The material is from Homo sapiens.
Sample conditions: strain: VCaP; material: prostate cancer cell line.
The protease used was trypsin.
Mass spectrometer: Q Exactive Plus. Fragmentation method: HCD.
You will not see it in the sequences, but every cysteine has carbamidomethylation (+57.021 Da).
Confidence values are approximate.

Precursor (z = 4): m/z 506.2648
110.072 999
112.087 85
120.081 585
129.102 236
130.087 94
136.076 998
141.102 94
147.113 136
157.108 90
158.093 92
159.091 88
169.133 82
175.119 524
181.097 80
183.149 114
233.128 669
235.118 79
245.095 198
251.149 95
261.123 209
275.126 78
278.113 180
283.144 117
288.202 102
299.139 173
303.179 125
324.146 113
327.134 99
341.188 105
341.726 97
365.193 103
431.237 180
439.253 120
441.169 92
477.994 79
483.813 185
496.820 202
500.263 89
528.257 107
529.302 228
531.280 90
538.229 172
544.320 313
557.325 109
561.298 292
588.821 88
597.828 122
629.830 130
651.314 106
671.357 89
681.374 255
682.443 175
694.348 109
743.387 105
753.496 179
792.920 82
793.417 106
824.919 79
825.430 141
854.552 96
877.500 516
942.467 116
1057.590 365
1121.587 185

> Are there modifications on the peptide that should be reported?
Yes, the following: oxidation on M9.

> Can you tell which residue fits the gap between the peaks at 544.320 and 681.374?
Gap of 137.054 observed, consistent with residue mass 137.059 for histidine (H).

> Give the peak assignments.
y1 175.119, y2 303.179, y3 431.237, y4 544.320, y5 681.374, y5 2+ 341.188, y7 877.500, y7 2+ 439.253, y9 1121.587, y9 2+ 561.298, y10 2+ 629.830, y12 2+ 743.387, y13 2+ 824.919, y15 4+ 477.994, b5 651.314, b13 3+ 531.280, y1-H2O 157.108, y1-NH3 158.093, y9-CH4SO 1057.590, y9-CH4SO 2+ 529.302, y10-CH4SO 2+ 597.828, y13-CH4SO 2+ 792.920, a2 183.149, internal PY-CO 233.128, internal HP 235.118, internal PM(ox) 245.095, internal IH 251.149, internal PY 261.123, internal YN 278.113, internal YY-CO 299.139, internal YY 327.134, internal NIH 365.193, internal YNIH 528.257, internal PYYN 538.229, H immonium 110.072, R-NH3 immonium 112.087, Y immonium 136.076, y13-CH4SO 2+ 13C 793.417

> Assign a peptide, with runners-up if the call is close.
#1 IPYYNIHPM(ox)PVHLQQR (prob. 0.99)